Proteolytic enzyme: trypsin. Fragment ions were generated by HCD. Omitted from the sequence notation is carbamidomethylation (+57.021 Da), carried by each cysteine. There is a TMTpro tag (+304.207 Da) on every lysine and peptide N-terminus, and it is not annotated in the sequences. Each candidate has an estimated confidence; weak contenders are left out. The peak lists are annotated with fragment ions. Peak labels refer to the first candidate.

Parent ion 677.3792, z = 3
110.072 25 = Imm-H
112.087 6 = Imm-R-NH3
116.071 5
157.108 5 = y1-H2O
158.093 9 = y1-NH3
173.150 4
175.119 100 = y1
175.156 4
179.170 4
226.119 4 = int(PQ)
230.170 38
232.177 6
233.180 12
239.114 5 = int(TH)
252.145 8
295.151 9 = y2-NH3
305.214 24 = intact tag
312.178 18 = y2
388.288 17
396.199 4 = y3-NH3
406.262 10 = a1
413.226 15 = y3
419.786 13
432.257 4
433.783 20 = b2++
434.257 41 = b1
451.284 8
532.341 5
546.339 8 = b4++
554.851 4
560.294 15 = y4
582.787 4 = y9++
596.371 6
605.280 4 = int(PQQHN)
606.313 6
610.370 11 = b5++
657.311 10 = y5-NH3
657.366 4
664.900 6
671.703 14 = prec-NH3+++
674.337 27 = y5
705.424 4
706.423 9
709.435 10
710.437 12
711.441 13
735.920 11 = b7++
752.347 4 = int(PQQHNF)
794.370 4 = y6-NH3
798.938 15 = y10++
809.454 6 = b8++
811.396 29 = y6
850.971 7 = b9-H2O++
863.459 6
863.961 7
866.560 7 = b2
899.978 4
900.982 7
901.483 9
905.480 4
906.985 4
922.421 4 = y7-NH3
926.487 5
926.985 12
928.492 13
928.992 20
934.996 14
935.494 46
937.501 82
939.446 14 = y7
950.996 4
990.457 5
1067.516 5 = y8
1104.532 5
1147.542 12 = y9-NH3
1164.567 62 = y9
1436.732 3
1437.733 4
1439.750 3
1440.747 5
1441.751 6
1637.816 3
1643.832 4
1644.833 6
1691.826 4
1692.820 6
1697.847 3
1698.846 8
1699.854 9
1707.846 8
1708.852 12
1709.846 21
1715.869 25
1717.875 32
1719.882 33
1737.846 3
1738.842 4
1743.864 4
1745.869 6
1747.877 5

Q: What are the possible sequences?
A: EKPQQHNFTHR, probability 99%

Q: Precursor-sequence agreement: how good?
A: The m/z calculates to 677.3774, so the error is +2.7 ppm.

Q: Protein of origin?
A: Transducin beta-like protein 2 (TBL2, Q9Y4P3, Homo sapiens), residues 70 to 80.

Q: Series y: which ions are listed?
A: y1, y2, y3, y4, y5, y6, y7, y8, y9 and y10.